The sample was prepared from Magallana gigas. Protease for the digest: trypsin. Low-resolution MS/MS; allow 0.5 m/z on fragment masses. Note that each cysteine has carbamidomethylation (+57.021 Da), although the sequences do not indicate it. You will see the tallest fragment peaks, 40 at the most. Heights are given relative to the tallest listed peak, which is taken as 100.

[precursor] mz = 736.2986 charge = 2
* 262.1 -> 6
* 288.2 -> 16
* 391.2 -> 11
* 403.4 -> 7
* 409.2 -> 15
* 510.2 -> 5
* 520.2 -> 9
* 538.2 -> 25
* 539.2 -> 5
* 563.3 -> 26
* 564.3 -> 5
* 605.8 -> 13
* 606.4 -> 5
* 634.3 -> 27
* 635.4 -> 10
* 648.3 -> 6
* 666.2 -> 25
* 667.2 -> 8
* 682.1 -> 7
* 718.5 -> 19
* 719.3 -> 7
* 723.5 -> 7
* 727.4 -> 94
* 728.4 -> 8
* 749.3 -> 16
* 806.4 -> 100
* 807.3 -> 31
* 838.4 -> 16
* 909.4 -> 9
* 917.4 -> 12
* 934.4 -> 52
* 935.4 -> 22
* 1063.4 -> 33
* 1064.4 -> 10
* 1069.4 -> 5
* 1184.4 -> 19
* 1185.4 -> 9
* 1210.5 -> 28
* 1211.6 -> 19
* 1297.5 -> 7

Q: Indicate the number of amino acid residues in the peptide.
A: Peptide length = 12 residues.

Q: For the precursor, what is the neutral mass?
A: 1470.583 Da, found by subtracting 1.00728 from the m/z and multiplying the difference by 2.

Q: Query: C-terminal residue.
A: Arginine (R).

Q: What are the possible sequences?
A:
#1 CTFEQGDACDLR - high

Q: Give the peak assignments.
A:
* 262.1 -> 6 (b_2+)
* 288.2 -> 16 (y_2+)
* 391.2 -> 11 (b_3-H2O+)
* 403.4 -> 7 (y_3+)
* 409.2 -> 15 (b_3+)
* 510.2 -> 5 (a_4+)
* 520.2 -> 9 (b_4-H2O+)
* 538.2 -> 25 (b_4+)
* 539.2 -> 5 (b_4+ M+1)
* 563.3 -> 26 (y_4+)
* 564.3 -> 5 (y_4+ M+1)
* 605.8 -> 13 (y_10++)
* 606.4 -> 5 (unassigned)
* 634.3 -> 27 (y_5+)
* 635.4 -> 10 (y_5+ M+1)
* 648.3 -> 6 (b_5-H2O+)
* 666.2 -> 25 (b_5+)
* 667.2 -> 8 (b_5+ M+1)
* 682.1 -> 7 (unassigned)
* 718.5 -> 19 (unassigned)
* 719.3 -> 7 (unassigned)
* 723.5 -> 7 (b_6+)
* 727.4 -> 94 (prec-H2O++)
* 728.4 -> 8 (unassigned)
* 749.3 -> 16 (y_6+)
* 806.4 -> 100 (y_7+)
* 807.3 -> 31 (y_7+ M+1)
* 838.4 -> 16 (b_7+)
* 909.4 -> 9 (b_8+)
* 917.4 -> 12 (y_8-NH3+)
* 934.4 -> 52 (y_8+)
* 935.4 -> 22 (y_8+ M+1)
* 1063.4 -> 33 (y_9+)
* 1064.4 -> 10 (y_9+ M+1)
* 1069.4 -> 5 (b_9+)
* 1184.4 -> 19 (b_10+)
* 1185.4 -> 9 (b_10+ M+1)
* 1210.5 -> 28 (y_10+)
* 1211.6 -> 19 (y_10+ M+1)
* 1297.5 -> 7 (b_11+)

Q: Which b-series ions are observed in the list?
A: b2, b3, b4, b5, b6, b7, b8, b9, b10 and b11.